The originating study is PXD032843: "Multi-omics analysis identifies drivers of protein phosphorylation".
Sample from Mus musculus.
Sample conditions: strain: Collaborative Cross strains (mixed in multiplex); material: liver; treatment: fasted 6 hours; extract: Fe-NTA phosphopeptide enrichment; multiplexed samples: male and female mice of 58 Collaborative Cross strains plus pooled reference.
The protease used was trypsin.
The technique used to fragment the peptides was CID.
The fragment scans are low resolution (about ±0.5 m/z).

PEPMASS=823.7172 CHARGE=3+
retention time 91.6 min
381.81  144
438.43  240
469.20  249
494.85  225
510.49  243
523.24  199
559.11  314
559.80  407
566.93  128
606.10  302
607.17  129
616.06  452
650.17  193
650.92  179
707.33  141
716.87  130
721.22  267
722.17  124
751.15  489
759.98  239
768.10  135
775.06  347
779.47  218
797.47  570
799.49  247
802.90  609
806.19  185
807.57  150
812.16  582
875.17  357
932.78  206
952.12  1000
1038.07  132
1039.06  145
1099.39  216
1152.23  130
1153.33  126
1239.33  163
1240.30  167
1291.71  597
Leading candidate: (+229.16)-GS(+79.97)GNHLLELSNSMVDSQESR
Estimated confidence: almost certain, 99%
Mods: a TMT 6/10/11-plex tag on the N-terminus and phosphorylation on S2; Elemental formula: C94[13C]4H163N29[15N]O40PS; Share of listed intensity explained: 43%; Bonds covered: 9 of 19; Taxon: Mus musculus; Observed mass: 2468.130 Da; Order taken from the database: G1-H5, N11-S12, M13-V14, S16-R20
Annotation:
y5: 606.10
y6: 721.22
y10: 1152.23
y11: 1239.33
y14++: 797.47
b5++: 381.81
b6++: 438.43
b7++: 494.85
b8++: 559.11
b12++: 759.98
b15++: 932.78
b8-H3PO4++: 510.49
b9-H3PO4++: 566.93
b10-H2O++: 650.17
b11-H2O++: 707.33
b9++ or y16+++: 616.06
b6 or b14++: 875.17
b8-H2O or b19-H3PO4++: 1099.39
y5 M+1: 607.17
y6 M+1: 722.17